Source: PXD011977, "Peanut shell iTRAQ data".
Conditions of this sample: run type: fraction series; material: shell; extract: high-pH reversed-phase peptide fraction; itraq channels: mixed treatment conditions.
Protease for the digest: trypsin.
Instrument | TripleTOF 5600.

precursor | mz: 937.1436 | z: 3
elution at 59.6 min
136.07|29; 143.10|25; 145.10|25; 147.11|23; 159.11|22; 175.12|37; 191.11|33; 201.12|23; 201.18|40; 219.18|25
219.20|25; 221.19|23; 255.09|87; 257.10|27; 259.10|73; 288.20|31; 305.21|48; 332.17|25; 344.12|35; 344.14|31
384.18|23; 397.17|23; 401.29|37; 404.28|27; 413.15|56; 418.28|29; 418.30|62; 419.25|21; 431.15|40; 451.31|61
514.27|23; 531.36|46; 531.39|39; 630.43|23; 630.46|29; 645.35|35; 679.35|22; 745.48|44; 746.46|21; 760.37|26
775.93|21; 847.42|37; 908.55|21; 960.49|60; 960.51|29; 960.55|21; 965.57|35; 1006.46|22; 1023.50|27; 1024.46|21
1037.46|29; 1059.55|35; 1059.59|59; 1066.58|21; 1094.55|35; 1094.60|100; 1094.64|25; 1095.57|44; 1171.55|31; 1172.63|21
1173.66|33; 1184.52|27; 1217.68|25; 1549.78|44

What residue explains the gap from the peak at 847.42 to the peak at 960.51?
The gap amounts to 113.09; the matching residue is leucine or isoleucine (L/I) at residue mass 113.08.

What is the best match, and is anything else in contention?
(itraq8)-LLVDYGEPMDSLLVISDEDLIR
Posterior probability: 0.90

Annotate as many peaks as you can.
y1 (175.12), y2 (288.20), y3 (401.29), b1 (418.30), y5 (645.35), b4 (745.48), y6 (760.37), y7 (847.42), b5 (908.55), y8 (960.51), b6 (965.57), y9 (1059.55), b7 (1094.60), y10 (1172.63), b8-H2O (1173.66)

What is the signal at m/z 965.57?
That's b6 at m/z 965.57, in other words the first 6 residues (LLVDYG), charge 1+.

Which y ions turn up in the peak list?
y1, y2, y3, y5, y6, y7, y8, y9 and y10.

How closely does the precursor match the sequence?
That is an error of -24.3 ppm, since the calculated m/z is 937.1664.